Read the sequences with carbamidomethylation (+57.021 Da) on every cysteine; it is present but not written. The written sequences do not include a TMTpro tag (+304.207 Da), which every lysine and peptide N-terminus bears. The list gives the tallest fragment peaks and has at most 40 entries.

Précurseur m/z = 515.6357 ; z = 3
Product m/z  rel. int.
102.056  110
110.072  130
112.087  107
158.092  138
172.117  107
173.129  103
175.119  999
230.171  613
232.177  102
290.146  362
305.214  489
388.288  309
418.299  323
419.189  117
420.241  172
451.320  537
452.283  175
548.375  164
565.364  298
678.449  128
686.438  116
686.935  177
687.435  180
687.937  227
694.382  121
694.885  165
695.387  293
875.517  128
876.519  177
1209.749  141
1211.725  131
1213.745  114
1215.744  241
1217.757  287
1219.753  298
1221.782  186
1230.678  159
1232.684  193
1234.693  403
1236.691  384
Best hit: FIKEEDR
Match probability: 99%
Modifications: only the fixed ones
Chemical formula: C57[13C]14H115N13[15N]4O20
Monoisotopic mass: 1543.8855 Da
Mass error: -0.2 ppm
Matched intensity: 29%
Precursor neutral mass: 1543.885 Da
Stretches of unproven order: K3-E4
Assigned peaks:
102.06  imm E
112.09  imm R-NH3
158.09  y1-NH3
175.12  y1
290.15  y2
305.21  tag ion
419.19  y3
452.28  b1
565.36  b2

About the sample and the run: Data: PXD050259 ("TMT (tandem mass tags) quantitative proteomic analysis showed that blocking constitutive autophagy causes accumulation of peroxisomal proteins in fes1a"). Taxonomy: Arabidopsis thaliana. Sample conditions: material: seedlings; medium: MS solid medium. Proteolysis: trypsin. How were the spectra acquired? On Q Exactive HF, using HCD.